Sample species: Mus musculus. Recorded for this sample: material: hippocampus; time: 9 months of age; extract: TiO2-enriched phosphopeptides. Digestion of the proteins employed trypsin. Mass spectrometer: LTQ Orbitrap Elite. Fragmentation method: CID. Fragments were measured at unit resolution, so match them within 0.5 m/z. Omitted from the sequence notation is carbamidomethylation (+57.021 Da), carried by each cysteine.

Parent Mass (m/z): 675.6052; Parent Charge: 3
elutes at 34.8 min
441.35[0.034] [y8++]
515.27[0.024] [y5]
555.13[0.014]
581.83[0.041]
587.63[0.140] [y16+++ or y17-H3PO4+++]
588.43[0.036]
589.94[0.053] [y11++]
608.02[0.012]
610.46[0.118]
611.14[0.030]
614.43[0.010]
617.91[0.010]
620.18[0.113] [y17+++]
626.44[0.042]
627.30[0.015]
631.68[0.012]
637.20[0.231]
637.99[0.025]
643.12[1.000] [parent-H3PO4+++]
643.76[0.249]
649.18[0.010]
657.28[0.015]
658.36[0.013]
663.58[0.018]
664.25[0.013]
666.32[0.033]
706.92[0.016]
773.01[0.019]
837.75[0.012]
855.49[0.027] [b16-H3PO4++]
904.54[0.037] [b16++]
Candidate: S(+79.97)PSEAKS(+79.97)PAEAKS(+79.97)PAEAK (possible, 60%); or S(+79.97)PS(+79.97)EAKSPAEAKS(+79.97)PAEAK (unlikely, 10%); or SPS(+79.97)EAKS(+79.97)PAEAKS(+79.97)PAEAK (unlikely, 10%)
Positional isomers that this scan does not fully resolve.
Species: Mus musculus
Measured neutral mass: 2023.794 Da